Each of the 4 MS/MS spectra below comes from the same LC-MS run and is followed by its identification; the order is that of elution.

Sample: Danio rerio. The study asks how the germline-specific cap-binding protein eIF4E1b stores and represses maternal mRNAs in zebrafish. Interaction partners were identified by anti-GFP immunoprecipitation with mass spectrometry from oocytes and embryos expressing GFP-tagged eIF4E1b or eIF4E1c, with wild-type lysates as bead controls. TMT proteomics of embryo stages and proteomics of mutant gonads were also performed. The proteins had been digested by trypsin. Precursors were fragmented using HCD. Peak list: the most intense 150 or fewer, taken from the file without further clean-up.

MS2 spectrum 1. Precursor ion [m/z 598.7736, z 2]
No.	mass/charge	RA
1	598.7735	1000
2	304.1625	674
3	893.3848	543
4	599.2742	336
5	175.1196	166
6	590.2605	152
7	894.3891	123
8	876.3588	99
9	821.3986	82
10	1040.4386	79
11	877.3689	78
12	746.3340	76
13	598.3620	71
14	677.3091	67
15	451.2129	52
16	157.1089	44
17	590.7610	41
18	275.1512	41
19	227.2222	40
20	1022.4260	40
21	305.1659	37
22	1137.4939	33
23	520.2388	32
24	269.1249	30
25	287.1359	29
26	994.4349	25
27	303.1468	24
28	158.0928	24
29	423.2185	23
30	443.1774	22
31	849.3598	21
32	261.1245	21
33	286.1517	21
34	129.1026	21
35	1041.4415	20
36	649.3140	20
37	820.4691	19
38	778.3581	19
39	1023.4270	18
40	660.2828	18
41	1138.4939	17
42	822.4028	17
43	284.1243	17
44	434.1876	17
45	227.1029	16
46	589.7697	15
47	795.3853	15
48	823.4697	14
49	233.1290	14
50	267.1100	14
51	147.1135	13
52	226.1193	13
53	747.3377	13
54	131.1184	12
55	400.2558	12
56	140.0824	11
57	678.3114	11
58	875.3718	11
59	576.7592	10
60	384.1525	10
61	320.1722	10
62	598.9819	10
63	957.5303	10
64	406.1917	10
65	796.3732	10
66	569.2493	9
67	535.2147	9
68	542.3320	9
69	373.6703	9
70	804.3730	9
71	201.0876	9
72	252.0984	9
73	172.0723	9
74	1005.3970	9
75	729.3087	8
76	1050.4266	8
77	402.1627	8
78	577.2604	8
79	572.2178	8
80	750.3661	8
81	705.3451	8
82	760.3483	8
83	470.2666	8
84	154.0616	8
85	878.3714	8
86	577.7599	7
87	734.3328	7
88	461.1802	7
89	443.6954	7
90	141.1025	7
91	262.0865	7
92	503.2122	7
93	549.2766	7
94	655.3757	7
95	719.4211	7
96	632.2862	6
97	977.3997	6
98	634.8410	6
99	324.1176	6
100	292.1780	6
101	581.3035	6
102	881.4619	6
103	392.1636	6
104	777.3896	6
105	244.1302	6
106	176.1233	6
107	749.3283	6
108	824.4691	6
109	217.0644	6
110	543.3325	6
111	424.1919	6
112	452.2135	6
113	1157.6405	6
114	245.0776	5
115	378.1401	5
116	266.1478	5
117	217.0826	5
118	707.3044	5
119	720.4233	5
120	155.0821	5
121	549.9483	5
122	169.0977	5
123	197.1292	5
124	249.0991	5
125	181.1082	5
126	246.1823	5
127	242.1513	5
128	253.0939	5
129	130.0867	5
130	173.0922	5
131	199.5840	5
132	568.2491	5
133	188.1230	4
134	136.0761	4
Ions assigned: Imm-Y 136.0761; y1-H2O 157.1089; y1-NH3 158.0928; y1 175.1196; y1 iso1 176.1233; internal TD 217.0826; internal PE 227.1029; internal DE 245.0776; y2-H2O 286.1517; y2-NH3 287.1359; a2 292.1780; b2-NH3 303.1468; y2 304.1625; y2 iso1 305.1659; b2 320.1722; y6++ 373.6703; internal YMP 392.1636; y3-NH3 402.1627; a3 423.2185; b3-NH3 434.1876; internal PETD 443.1774; b3 451.2129; b3 iso1 452.2135; y4-NH3 503.2122; y4 520.2388; internal PETDE 572.2178; parent-H2O++ 589.7697; parent-NH3++ 590.2605; parent-NH3++ iso1 590.7610; parent++ 598.7735; parent++ iso1 599.2742; a5 649.3140; b5-NH3 660.2828; b5 677.3091; b5 iso1 678.3114; y6-NH3 729.3087; y6 746.3340; y6 iso1 747.3377; a6 750.3661; b6-H2O 760.3483; b6 778.3581; b7-H2O 875.3718; b7-NH3 876.3588; b7-NH3 iso1 877.3689; b7-NH3 iso2 878.3714; b7 893.3848; b7 iso1 894.3891; a8 994.4349; b8-NH3 1005.3970; b8 1022.4260; b8 iso1 1023.4270; y8 1040.4386; y8 iso1 1041.4415
Candidate sequences:
1. RYMPETDER (prob. 99%)

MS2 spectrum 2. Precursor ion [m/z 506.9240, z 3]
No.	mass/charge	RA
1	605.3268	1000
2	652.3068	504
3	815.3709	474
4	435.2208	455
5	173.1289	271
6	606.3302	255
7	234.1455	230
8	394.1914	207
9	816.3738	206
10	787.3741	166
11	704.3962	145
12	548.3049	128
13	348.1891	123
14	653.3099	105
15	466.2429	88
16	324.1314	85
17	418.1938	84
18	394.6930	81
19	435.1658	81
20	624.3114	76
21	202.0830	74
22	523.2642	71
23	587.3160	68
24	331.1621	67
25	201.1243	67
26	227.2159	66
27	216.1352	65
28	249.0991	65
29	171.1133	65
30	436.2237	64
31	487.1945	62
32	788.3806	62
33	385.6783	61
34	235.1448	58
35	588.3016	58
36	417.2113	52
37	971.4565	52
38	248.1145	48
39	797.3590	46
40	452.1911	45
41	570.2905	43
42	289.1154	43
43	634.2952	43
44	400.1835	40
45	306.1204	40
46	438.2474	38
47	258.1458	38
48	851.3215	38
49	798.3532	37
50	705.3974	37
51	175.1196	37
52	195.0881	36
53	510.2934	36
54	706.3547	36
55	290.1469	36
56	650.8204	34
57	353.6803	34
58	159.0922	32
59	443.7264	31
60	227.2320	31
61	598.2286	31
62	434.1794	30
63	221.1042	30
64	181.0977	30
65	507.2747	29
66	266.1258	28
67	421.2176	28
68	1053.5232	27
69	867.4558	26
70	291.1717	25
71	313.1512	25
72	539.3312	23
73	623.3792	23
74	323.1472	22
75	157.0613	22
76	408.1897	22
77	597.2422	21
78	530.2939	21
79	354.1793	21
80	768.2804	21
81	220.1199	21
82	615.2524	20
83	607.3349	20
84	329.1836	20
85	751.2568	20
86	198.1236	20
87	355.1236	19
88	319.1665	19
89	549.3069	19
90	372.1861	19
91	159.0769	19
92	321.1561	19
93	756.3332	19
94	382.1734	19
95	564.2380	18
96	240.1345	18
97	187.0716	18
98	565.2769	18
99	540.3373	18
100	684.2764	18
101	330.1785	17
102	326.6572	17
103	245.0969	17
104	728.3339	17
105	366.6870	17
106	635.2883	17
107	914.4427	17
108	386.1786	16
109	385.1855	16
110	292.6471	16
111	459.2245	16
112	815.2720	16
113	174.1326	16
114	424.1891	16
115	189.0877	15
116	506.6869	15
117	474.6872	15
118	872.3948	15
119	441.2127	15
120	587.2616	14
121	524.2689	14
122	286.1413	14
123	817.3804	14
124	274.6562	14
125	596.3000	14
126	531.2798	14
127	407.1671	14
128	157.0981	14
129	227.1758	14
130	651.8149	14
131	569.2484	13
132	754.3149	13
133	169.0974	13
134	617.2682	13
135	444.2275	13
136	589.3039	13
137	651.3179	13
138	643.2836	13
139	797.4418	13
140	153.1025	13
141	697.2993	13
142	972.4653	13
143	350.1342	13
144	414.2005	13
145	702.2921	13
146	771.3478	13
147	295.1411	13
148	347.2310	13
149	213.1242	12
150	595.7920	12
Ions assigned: internal VG 157.0981; internal GE-CO 159.0769; internal GL 171.1133; a2 173.1289; a2 iso1 174.1326; internal GE 187.0716; internal HG 195.0881; b2 201.1243; internal SN 202.0830; y2-H2O 216.1352; y2 234.1455; internal GLS-H2O 240.1345; internal GLS 258.1458; internal QH 266.1258; y5++ 274.6562; internal SNS 289.1154; internal HGE-H2O 306.1204; internal QHG 323.1472; internal HGE 324.1314; b6++ 326.6572; b3 329.1836; y3-H2O 330.1785; y3-NH3 331.1621; y3 348.1891; internal GEY 350.1342; internal GLSN 372.1861; b7++ 408.1897; y4-H2O 417.2113; y4-NH3 418.1938; y4 435.2208; y4 iso1 436.2237; a4 438.2474; internal QHGE 452.1911; b4 466.2429; internal HGEY 487.1945; b5 523.2642; b5 iso1 524.2689; y5-H2O 530.2939; y5-NH3 531.2798; y5 548.3049; y5 iso1 549.3069; y6-H2O 587.3160; y6-NH3 588.3016; y6-NH3 iso1 589.3039; y11++ 595.7920; y6 605.3268; y6 iso1 606.3302; y6 iso2 607.3349; a6 624.3114; b6-H2O 634.2952; y12-H2O++ 650.8204; y12-H2O++ iso1 651.3179; y12-H2O++ iso2 651.8149; b6 652.3068; b6 iso1 653.3099; y7 704.3962; y7 iso1 705.3974; a7 787.3741; a7 iso1 788.3806; b7-H2O 797.3590; b7 815.3709; b7 iso1 816.3738; b7 iso2 817.3804; y8 867.4558; b8 914.4427; b9 971.4565; b9 iso1 972.4653; y10 1053.5232
Candidate sequences:
1. SLQHGEYVGLSNSK (prob. 99%)

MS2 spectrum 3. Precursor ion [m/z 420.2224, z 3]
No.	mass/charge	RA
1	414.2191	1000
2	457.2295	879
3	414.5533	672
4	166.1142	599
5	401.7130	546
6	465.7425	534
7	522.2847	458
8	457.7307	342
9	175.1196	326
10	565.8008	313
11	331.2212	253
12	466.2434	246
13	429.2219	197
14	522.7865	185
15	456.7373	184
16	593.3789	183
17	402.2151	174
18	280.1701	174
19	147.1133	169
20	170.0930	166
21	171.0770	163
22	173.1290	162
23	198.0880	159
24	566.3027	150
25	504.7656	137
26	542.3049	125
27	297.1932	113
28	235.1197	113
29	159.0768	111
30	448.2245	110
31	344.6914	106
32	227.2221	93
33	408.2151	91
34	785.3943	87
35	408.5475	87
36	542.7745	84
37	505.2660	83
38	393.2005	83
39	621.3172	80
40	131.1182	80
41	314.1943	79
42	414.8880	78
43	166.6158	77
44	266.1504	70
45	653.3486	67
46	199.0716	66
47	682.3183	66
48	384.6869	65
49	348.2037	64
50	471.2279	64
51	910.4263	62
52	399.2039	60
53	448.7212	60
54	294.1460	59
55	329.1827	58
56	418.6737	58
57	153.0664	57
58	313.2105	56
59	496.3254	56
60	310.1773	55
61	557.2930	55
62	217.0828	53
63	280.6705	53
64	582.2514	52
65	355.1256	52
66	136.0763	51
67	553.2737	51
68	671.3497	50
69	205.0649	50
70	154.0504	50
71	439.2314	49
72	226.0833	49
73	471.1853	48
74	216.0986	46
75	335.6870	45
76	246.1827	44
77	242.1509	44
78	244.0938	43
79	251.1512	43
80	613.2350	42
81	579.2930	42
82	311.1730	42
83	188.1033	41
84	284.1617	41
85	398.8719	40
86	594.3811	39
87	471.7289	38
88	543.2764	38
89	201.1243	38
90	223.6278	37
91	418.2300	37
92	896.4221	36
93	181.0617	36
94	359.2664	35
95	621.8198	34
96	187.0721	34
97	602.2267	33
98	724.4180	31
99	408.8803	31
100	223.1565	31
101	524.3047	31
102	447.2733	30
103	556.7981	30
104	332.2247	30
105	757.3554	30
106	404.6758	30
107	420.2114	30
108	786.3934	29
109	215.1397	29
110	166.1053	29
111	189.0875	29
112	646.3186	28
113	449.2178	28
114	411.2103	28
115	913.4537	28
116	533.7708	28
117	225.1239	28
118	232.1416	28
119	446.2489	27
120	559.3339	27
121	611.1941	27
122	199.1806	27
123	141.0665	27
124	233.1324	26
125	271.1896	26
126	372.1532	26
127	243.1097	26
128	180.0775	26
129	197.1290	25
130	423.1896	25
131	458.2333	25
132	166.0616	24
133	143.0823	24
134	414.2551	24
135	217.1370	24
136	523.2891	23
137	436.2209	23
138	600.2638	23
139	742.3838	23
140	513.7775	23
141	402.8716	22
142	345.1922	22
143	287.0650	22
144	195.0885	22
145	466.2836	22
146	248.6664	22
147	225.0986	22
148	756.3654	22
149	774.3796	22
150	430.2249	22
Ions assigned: y2++ 166.1142; y2++ iso1 166.6158; internal SL-CO 173.1290; y1 175.1196; a2 188.1033; b2-H2O 198.0880; b2-NH3 199.0716; internal SL 201.1243; b2 216.0986; y3++ 223.6278; internal NE-H2O 226.0833; internal LQ 242.1509; internal QN 243.1097; internal NE 244.0938; y4++ 280.1701; y4++ iso1 280.6705; b3-H2O 311.1730; y2-H2O 313.2105; y2-NH3 314.1943; b3 329.1827; y2 331.2212; y2 iso1 332.2247; y5-H2O++ 335.6870; y5++ 344.6914; y5++ iso1 345.1922; internal QNE 372.1532; y6-NH3++ 393.2005; y6++ 401.7130; y6++ iso1 402.2151; parent-H2O+++ 414.2191; parent-H2O+++ iso1 414.5533; parent-H2O+++ iso2 414.8880; y3-NH3 429.2219; y3-NH3 iso1 430.2249; b4-H2O 439.2314; y3 446.2489; y7-H2O++ 456.7373; y7-NH3++ 457.2295; y7-NH3++ iso1 457.7307; y7-NH3++ iso2 458.2333; y7++ 465.7425; y7++ iso1 466.2434; y8++ 522.2847; y8++ iso1 522.7865; y8++ iso2 523.2891; b9-H2O++ 533.7708; y4-NH3 542.3049; b9++ 542.7745; b9++ iso1 543.2764; b5-H2O 553.2737; y9-H2O++ 556.7981; y9-NH3++ 557.2930; y4 559.3339; y9++ 565.8008; y9++ iso1 566.3027; y5-NH3 671.3497; b6-H2O 682.3183; y6-NH3 785.3943; y6-NH3 iso1 786.3934; b8-H2O 910.4263; y7-NH3 913.4537
Candidate sequences:
1. QSLQNELDRR (prob. 99%)
Likely also present: M[Oxidation]GNSEMPHIVK, charge 3, m/z 420.20; its peaks: y1 147.1133; b2 205.0649; y2 246.1827; y3 359.2664; y4 496.3254; y5 593.3789; y6 724.4180

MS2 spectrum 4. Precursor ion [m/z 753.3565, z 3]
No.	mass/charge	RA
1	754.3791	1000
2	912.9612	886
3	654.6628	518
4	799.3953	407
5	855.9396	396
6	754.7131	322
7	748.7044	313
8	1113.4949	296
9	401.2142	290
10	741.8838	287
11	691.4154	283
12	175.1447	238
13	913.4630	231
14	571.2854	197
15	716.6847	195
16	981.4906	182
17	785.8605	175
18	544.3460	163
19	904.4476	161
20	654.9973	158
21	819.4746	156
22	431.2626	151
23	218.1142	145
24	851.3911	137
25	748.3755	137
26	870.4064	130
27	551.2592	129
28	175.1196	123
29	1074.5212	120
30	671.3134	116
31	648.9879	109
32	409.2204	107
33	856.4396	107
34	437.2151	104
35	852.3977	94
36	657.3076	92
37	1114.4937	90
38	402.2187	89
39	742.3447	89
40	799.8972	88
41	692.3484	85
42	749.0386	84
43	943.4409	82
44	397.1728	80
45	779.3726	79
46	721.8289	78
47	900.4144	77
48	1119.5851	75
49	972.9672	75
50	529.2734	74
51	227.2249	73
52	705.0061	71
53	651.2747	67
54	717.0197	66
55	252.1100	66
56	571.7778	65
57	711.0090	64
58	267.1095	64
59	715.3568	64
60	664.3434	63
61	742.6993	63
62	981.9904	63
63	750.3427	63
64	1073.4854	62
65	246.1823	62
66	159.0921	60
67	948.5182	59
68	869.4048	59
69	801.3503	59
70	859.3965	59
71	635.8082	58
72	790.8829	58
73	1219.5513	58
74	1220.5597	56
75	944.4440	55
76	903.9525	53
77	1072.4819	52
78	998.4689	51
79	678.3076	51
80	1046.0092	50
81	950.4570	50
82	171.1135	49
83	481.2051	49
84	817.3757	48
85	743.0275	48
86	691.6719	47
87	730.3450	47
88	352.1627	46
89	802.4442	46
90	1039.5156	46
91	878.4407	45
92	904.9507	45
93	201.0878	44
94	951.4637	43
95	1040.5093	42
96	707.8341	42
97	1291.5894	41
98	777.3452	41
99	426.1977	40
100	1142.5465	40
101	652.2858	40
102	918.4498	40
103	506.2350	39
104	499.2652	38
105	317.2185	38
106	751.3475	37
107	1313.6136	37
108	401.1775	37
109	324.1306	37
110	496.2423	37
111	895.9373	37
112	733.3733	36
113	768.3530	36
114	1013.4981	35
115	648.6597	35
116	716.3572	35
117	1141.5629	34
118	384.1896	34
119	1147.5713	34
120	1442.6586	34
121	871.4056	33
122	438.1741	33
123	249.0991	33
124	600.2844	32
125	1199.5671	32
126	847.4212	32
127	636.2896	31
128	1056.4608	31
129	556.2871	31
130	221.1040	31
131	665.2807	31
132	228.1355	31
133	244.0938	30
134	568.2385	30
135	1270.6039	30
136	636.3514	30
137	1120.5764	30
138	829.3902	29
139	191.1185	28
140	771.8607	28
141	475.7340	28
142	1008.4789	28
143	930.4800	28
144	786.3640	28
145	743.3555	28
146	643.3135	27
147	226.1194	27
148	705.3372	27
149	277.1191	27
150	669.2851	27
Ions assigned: Imm-W 159.0921; y1 175.1196; b3 352.1627; y3-NH3 384.1896; y3 401.2142; y3 iso1 402.2187; b8-H2O++ 426.1977; b9-H2O++ 475.7340; b4 481.2051; y4 529.2734; b5 568.2385; b6-H2O 651.2747; b6 669.2851; y5 715.3568; y5 iso1 716.3572; b7-H2O 750.3427; b7-H2O iso1 751.3475; b7 768.3530; y6 829.3902; b8-H2O 851.3911; b8-H2O iso1 852.3977; b8 869.4048; y7 943.4409; y7 iso1 944.4440; b9-H2O 950.4570; b9-H2O iso1 951.4637; b10 1039.5156; y8 1072.4819; y8 iso1 1073.4854; y9 1219.5513; y9 iso1 1220.5597
Candidate sequences:
1. DVHESTVTVAFENNWQPER (prob. 90%)